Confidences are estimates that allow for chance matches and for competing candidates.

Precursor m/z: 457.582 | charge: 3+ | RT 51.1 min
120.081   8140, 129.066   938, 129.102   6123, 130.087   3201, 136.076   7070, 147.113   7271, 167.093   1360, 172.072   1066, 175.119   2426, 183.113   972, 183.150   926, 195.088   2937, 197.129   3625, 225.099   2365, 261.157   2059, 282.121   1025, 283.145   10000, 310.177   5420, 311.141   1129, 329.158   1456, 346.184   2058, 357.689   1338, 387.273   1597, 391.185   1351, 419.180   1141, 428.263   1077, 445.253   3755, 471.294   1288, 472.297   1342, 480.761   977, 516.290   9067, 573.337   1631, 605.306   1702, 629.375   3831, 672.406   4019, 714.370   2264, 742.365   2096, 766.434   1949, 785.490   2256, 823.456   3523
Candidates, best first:
1) [-17.0265]-QIVSHGHIAVNGR: 99%
Molecular formula: C59H95N21O17 | Calculated mass: 1369.7215 Da | Share of listed intensity explained: 35% | Protein match: Small ribosomal subunit protein uS4 (rpsD, Q8RE43) | Protein positions: 108-120 | Organism: Fusobacterium nucleatum | Observed mass: 1369.724 Da
Peaks accounted for:
175.119 → y1
346.184 → y3
445.253 → y4
516.290 → y5
629.375 → y6
766.434 → y7
823.456 → y8
480.761 → y9++
605.306 → b6
742.365 → b7
329.158 → y3-NH3
197.129 → a2
714.370 → a7
282.121 → int. SHG
419.180 → int. SHGH

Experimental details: Species: Fusobacterium nucleatum subsp. nucleatum ATCC 23726. Sample conditions: strain: ATCC 23726; material: cells; genome: NZ_CP028109.1. Peptides were produced with trypsin as the protease. Instrument: Orbitrap Fusion; fragmentation: HCD.